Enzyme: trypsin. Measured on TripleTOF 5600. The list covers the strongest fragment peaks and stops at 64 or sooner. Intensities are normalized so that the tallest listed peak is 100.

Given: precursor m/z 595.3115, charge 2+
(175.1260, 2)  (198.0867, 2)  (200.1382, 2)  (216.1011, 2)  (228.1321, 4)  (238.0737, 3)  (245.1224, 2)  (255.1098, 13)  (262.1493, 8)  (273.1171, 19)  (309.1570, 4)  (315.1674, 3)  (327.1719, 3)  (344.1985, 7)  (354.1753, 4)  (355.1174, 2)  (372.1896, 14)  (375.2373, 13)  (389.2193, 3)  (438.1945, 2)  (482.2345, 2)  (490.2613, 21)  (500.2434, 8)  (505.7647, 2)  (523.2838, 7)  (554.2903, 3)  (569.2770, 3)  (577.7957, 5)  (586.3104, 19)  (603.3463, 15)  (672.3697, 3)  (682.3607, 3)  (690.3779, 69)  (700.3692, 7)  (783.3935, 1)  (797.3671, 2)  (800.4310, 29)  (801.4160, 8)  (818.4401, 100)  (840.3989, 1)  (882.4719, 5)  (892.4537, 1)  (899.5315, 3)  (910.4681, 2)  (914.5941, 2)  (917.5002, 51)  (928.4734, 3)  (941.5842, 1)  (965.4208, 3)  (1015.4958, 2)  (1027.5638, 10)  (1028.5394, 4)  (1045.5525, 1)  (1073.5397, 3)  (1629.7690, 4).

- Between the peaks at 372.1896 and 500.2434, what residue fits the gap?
  The observed gap, 128.0538, agrees with the residue mass of glutamine (Q), 128.0586.

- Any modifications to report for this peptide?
  No reportable modification.

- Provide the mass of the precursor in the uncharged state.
  Evaluating 2 × (m/z − 1.00728) gives 1188.608 Da.

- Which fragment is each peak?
  y7 at 818.44, y6 at 690.38, y8 at 917.50, y7-H2O at 800.43, y4 at 490.26, b3 at 273.12, precursor-H2O(2+) at 586.31, y5 at 603.35, b4 at 372.19, b3-H2O at 255.11, y3 at 375.24, y9-H2O at 1027.56, y2 at 262.15, y7-NH3 at 801.42, b5 at 500.24, y9(2+) at 523.28, b7 at 700.37, y9-NH3 at 1028.54, int. QV at 228.13, b4-H2O at 354.18, b7-H2O at 682.36, b9 at 928.47, b6-H2O at 569.28, int. SQV at 315.17, y6-H2O at 672.37, b9-H2O at 910.47, b8-H2O at 797.37, int. QV-CO at 200.14, b5-H2O at 482.23, a3 at 245.12, b10 at 1015.50, y9 at 1045.55

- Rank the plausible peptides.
  GSQVQSLDLSR
Est. probability: 0.99

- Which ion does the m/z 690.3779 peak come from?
  What appears at m/z 690.3779 is y6, namely the last 6 residues (SLDLSR), charge 1+.

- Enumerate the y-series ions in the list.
  y2, y3, y4, y5, y6, y7, y8 and y9.